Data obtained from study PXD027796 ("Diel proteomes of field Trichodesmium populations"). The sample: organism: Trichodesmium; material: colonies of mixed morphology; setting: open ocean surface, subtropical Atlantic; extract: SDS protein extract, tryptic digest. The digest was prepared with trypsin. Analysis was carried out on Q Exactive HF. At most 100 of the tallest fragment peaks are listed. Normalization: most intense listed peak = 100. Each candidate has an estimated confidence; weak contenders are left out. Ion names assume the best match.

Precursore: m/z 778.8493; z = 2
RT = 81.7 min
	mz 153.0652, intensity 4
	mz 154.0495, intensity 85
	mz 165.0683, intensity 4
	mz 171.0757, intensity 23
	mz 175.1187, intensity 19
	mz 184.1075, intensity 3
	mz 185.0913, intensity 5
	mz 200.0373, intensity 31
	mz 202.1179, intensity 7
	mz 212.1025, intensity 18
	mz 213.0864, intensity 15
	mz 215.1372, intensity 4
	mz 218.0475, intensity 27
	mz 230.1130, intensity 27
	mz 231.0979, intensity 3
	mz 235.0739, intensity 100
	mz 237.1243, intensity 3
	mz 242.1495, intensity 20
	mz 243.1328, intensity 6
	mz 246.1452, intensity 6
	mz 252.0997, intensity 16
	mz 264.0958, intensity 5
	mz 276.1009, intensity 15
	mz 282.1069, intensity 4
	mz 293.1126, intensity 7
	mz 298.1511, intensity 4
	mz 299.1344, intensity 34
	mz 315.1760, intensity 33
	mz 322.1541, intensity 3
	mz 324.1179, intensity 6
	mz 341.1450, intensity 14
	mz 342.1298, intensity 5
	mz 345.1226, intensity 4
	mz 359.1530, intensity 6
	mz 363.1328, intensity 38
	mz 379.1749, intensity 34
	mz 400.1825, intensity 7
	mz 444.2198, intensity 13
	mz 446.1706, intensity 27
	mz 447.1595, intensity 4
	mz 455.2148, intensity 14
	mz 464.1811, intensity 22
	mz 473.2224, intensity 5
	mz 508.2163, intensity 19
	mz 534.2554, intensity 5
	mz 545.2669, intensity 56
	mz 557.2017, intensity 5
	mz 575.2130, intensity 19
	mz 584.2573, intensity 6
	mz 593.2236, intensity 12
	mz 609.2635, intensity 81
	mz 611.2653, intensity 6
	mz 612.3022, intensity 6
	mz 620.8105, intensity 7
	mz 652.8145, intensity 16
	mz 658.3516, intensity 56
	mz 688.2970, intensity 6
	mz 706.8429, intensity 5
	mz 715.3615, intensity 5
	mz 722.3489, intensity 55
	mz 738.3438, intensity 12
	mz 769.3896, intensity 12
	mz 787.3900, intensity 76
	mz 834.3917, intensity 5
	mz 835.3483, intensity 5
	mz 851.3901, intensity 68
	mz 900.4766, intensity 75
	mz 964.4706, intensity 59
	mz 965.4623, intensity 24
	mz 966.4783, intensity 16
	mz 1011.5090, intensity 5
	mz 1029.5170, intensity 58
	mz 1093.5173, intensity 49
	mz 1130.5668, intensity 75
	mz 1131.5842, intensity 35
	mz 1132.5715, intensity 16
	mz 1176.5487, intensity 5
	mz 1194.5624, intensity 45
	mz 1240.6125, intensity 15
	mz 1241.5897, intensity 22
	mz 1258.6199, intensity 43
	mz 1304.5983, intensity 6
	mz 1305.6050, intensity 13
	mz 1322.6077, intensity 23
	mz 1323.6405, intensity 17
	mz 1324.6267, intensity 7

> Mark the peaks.
175.1187 (y1 +R), 322.1541 (y2 +M(ox)), 379.1749 (y3 +G), 508.2163 (y4 +E), 609.2635 (y5 +T), 722.3489 (y6 +I), 851.3901 (y7 +E), 964.4706 (y8 +L), 1093.5173 (y9 +E), 1194.5624 (y10 +T), 235.0739 (b2 +SM(ox)), 363.1328 (b3 +Q), 464.1811 (b4 +T), 593.2236 (b5 +E), 835.3483 (b7 +LE), 315.1760 (y3-CH4SO), 444.2198 (y4-CH4SO), 545.2669 (y5-CH4SO), 658.3516 (y6-CH4SO), 787.3900 (y7-CH4SO), 900.4766 (y8-CH4SO), 1029.5170 (y9-CH4SO), 1130.5668 (y10-CH4SO), 1176.5487 (y10-H2O), 1258.6199 (y11-CH4SO), 1305.6050 (y11-NH3), 652.8145 (y11-H2O 2+), 171.0757 (b2-CH4SO), 299.1344 (b3-CH4SO), 345.1226 (b3-H2O), 400.1825 (b4-CH4SO), 446.1706 (b4-H2O), 575.2130 (b5-H2O), 688.2970 (b6-H2O), 341.1450 (QTE-H2O internal), 359.1530 (QTE internal), 473.2224 (TELE internal)

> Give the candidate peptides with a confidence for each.
1. SM(ox)QTELEITEGM(ox)R (prob. 99%)

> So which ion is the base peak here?
Identity of m/z 235.0739: b2 - the first 2 residues (SM), charge 1+.

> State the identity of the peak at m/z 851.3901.
The annotation at m/z 851.3901 is y7, which stands for the last 7 residues (EITEGMR), charge 1+.

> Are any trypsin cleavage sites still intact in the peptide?
Zero missed sites.